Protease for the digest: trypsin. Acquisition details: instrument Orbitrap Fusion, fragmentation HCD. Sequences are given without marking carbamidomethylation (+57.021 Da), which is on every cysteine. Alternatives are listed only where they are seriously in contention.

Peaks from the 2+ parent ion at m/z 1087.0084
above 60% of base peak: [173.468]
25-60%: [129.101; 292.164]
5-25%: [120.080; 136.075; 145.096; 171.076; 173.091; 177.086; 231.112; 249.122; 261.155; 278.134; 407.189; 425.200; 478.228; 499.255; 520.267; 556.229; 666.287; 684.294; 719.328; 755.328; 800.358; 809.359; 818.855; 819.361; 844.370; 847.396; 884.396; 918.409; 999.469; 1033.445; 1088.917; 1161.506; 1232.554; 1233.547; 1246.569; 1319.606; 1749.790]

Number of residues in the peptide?
Its length is 21 residues.

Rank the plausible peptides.
GEYKPSGQADQASTQSLFTAS (very high, 99%)

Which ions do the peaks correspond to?
177.086 y2
278.134 y3
425.200 y4
478.228 b4
719.328 b7
847.396 b8
1033.445 b10
1161.506 b11
1232.554 b12
1319.606 b13
407.189 y4-H2O
520.267 y5-H2O
809.359 b16-H2O^2
120.080 imm F
136.075 imm Y

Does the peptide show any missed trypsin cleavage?
There are none.

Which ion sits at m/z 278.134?
m/z 278.134: y3, the last 3 residues (TAS), charge 1+.

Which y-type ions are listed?
y2, y3 and y4.